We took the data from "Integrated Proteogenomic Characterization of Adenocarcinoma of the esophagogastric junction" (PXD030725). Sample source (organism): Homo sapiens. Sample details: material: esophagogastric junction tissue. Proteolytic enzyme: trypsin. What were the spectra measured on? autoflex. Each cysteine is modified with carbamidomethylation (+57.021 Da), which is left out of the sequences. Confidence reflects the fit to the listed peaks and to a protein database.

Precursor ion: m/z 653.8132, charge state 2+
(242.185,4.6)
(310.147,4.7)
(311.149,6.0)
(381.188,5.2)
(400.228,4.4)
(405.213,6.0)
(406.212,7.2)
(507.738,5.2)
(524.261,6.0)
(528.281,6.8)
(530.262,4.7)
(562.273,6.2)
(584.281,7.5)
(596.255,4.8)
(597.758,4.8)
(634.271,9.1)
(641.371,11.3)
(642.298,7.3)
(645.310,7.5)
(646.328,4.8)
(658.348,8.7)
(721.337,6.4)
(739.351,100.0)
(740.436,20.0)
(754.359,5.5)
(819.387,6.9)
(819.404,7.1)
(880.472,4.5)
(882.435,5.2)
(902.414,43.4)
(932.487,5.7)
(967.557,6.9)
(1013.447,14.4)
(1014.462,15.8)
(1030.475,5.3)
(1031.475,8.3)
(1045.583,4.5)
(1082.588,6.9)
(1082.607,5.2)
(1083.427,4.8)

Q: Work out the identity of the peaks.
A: {"310.147": "y3", "381.188": "y4", "405.213": "b3", "584.281": "int(PNFAGP)", "642.298": "y6", "739.351": "y7", "902.414": "y8", "1013.447": "y9-NH3", "1030.475": "y9"}

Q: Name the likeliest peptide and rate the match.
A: LYQYPNFAGPH
Est. probability: 0.99